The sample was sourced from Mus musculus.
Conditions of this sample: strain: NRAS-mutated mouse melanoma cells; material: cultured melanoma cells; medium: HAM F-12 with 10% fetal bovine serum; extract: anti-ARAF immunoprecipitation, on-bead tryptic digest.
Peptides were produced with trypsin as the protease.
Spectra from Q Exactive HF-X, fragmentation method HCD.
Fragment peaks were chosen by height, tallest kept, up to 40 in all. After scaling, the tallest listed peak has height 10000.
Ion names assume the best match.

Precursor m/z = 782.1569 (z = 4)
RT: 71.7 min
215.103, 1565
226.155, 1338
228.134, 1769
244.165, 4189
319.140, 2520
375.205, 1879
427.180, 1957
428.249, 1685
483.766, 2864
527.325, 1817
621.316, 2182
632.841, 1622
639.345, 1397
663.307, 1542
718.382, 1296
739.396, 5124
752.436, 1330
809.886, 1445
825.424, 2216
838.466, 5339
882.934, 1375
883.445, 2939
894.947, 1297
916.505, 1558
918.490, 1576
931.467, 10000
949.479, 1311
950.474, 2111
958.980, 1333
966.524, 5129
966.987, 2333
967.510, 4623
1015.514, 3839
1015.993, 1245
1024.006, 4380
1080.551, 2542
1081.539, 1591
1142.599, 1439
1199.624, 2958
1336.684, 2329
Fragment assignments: 215.10 b2 | 226.16 y2-18 | 228.13 VQ internal | 244.17 y2 | 375.21 y3 | 427.18 PDVD internal | 428.25 DIKA internal | 483.77 b9^2 | 527.33 b5 | 621.32 y16^3 | 632.84 b12^2 | 663.31 PDVDVH internal | 718.38 y12^2 | 739.40 b7 | 825.42 y14^2 | 838.47 b8 | 882.93 y15^2 | 916.51 y7 | 931.47 y16^2 | 966.52 b9 | 966.99 y17^2 | 1024.01 y18^2 | 1080.55 y19^2 | 1142.60 y9 | 1199.62 y10 | 1336.68 y11
Best match: VDIKAPDVQLNAPDVDVHGPEWNLKMPK, 0.99
Modifications: none
Formula: C140H221N37O42S
Bonds covered: 17 of 27
Organism: Mus musculus
Neutral mass: 3124.598 Da
Residues whose order the peaks leave open: V1-D2, I3-A5, P6-D7, V15-D16, P20-E21, W22-K25, P27-K28